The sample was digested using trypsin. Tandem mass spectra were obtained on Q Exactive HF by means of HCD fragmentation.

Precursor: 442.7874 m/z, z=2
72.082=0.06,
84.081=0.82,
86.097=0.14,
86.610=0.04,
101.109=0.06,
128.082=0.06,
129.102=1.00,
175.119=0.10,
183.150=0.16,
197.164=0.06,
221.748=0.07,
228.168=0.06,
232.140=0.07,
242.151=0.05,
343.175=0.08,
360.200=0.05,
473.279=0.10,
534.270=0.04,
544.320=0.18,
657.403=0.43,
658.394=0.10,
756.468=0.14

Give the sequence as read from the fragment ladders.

The precursor at m/z 442.7874 with charge 2+ has a neutral mass of 883.560 Da.

y ladder, read from the C-terminal end, beginning with water plus a proton (19.018):
y1 175.119: +156.101 = R
y2 232.140: +57.021 = G
y3 360.200: +128.060 = Q
y4 473.279: +113.079 = L/I
y5 544.320: +71.041 = A
y6 657.403: +113.083 = L/I
y7 756.468: +99.065 = V
Gap from the last y ion to MH+: 128.10 = K

Matched to KVLALQGR, 883.560 Da calc. The mass differences alone cannot distinguish L from I.

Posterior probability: 0.99
Assigned peaks: 84.081: immonium K-NH3 | 657.403: y6 | 544.320: y5 | 756.468: y7 | 86.097: immonium L/I | 175.119: y1 | 473.279: y4 | 343.175: y3-NH3 | 232.140: y2 | 101.109: a1 | 228.168: b2 | 72.082: immonium V | 360.200: y3